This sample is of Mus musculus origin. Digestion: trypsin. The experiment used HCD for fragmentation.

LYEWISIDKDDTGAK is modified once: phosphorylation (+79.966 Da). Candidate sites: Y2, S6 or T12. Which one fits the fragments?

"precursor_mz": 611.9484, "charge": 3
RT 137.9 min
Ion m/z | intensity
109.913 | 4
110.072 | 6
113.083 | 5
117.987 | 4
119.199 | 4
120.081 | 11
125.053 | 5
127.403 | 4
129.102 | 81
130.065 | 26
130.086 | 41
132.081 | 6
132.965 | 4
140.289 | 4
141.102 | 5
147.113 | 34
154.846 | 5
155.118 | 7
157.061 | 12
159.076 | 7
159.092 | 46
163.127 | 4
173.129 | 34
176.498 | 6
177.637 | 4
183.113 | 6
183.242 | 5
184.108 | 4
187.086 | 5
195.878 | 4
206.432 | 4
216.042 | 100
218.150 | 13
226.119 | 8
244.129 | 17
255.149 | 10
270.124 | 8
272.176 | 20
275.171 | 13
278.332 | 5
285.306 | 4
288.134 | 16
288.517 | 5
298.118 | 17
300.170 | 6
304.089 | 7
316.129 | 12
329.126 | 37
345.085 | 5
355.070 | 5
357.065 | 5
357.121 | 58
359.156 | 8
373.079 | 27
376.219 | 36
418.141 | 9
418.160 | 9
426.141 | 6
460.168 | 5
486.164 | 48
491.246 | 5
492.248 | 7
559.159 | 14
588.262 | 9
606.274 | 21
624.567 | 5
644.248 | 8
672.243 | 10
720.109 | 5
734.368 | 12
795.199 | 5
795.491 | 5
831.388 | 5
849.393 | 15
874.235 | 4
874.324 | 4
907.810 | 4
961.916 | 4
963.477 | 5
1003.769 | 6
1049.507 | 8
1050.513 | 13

Answer: Y2 (LY[Phospho]EWISIDKDDTGAK). A modification at Y2 accounts for b2 at 357.121, b3 at 486.164 and b4 at 672.243, whereas one at S6 does not. On the basis of b2 at 357.121, y4 at 376.219 and b3 at 486.164, the site that fits is Y2, not T12.

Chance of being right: 99%
Labelled peaks: y1-H2O = 129.102, y1-NH3 = 130.086, y1 = 147.113, Imm-W = 159.092, Imm-Y(ph) = 216.042, y2 = 218.150, y3 = 275.171, a2 = 329.126, b2 = 357.121, int(DKD) = 359.156, y4 = 376.219, b3 = 486.164, y5 = 491.246, int(Y[Phospho]EW) = 559.159, y6-H2O = 588.262, y6 = 606.274, a4 = 644.248, b4 = 672.243, y7 = 734.368, y8-H2O = 831.388, y8 = 849.393, y10 = 1049.507